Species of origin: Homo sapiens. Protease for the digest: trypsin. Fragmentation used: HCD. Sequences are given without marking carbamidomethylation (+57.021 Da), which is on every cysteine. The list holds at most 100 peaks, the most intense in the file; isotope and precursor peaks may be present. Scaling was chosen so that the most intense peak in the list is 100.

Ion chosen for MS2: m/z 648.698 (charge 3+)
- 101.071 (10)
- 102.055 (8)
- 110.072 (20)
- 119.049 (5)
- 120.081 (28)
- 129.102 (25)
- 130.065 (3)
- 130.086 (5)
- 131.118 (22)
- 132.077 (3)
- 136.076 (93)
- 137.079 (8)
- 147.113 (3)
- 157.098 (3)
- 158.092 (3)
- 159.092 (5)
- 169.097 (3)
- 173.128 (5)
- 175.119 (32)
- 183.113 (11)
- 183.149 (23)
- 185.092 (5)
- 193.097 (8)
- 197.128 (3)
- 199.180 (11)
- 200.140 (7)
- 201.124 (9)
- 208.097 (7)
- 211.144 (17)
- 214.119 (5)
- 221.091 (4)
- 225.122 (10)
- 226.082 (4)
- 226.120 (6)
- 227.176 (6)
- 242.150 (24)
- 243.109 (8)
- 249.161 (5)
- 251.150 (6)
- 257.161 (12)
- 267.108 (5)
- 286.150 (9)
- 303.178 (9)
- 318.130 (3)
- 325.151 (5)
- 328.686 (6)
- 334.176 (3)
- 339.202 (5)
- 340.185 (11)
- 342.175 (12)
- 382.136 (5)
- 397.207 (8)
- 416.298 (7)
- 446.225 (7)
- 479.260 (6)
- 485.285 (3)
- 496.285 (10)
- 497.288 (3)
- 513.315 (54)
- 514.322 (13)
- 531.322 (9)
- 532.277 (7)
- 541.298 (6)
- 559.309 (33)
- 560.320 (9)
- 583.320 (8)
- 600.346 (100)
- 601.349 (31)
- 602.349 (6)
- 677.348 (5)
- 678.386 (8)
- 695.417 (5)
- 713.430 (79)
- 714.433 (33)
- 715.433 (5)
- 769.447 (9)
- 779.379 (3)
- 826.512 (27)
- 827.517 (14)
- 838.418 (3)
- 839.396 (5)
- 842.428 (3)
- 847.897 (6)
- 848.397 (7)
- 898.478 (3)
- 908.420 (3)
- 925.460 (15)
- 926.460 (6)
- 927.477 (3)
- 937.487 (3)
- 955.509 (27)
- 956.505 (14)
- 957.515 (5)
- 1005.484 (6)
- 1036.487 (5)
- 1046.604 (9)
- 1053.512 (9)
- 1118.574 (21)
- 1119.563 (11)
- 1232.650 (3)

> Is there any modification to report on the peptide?
No, none to report.

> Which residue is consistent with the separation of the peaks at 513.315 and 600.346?
gap=87.031; residue=serine (S); residue mass=87.032

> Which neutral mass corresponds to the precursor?
1943.072 Da; that is (m/z − 1.00728) times 3.

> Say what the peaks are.
y1 +R: 175.119
y2 +Q: 303.178
y4 +PI: 513.315
y4^2: 257.161
y5 +S: 600.346
y6 +L: 713.430
y7 +L: 826.512
y9 +GY: 1046.604
b4: 446.225
b5 +I: 559.309
b6^2 +P: 328.686
b7 +L: 769.447
b9 +EG: 955.509
b10 +Y: 1118.574
y1-NH3: 158.092
y2-NH3: 286.150
y4-NH3: 496.285
y5-NH3: 583.320
y6-H2O: 695.417
b3-H2O^2: 157.098
b5-H2O: 541.298
LS-CO internal: 173.128
LS-H2O internal: 183.113
IP-CO internal: 183.149
SP internal: 185.092
GY-CO internal: 193.097
LL-CO internal: 199.180
LS internal: 201.124
IP internal: 211.144
GY internal: 221.091
LL internal: 227.176
IQ internal: 242.150
TTD internal: 318.130
GYL internal: 334.176
PIQ internal: 339.202
PLE internal: 340.185
PLEG internal: 397.207
Q immonium: 101.071
E immonium: 102.055
Y immonium: 136.076
Y immonium 13C: 137.079
y4-NH3 13C: 497.288
y4 13C: 514.322
y5 13C: 601.349
y5 13C2: 602.349
y6 13C: 714.433
y6 13C2: 715.433
y7 13C: 827.517
b9 13C: 956.505
b9 13C2: 957.515

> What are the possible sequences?
KTTDIPLEGYLLSPIQR (99%)

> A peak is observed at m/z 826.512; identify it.
The peak at m/z 826.512 is the ion y7, which here means the last 7 residues (LLSPIQR), charge 1+.

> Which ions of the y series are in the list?
y1, y2, y4, y5, y6, y7 and y9.

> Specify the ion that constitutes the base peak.
m/z 600.346 corresponds to y5, i.e. the last 5 residues (SPIQR), charge 1+.

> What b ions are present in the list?
b4, b5, b6, b7, b9 and b10.